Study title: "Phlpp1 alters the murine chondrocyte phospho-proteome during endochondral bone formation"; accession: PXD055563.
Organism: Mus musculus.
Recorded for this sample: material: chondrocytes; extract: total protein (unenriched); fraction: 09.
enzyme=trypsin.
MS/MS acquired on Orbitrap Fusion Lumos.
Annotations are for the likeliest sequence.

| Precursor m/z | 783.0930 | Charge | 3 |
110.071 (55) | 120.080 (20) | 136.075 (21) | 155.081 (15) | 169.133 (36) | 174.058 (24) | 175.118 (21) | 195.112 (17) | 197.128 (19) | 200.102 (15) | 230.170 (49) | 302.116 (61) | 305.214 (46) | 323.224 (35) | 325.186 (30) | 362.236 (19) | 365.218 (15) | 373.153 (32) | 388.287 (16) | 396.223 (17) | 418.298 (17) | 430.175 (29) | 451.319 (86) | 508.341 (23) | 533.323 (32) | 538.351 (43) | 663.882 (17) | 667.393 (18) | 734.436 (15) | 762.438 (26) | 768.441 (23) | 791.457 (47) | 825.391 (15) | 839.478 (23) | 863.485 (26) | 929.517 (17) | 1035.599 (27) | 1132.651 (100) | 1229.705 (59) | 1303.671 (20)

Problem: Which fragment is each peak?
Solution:
y1 451.319
y2 538.351
y3 667.393
y4 768.441
y5 839.478
y7 1035.599
y8 1132.651
y9 1229.705
y10++ 663.882
b1 174.058
b2 302.116
b3 373.153
b4 430.175
b8 825.391
internal-GP 155.081
internal-PV-CO 169.133
internal-PP 195.112
internal-PV 197.128
internal-QA 200.102
internal-PVQ 325.186
internal-AVPP 365.218
internal-PVQA 396.223
cleaved tag 305.214

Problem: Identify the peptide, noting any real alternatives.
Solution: (ac)-MQAGPVQAVPPPPPVATESK(tmtpro)
Match confidence: 99%
Close rivals: none close

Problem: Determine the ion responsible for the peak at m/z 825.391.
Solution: You are looking at b8 at m/z 825.391, which corresponds to the first 8 residues (MQAGPVQA), charge 1+.

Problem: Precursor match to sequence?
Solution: Theoretical m/z 783.0932; mass error -0.3 ppm.

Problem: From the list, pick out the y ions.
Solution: y1, y2, y3, y4, y5, y7, y8, y9 and y10.

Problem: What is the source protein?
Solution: Splicing factor 3A subunit 1 (Sf3a1, Q8K4Z5), residues 1 to 20 (shared; other genes: 1).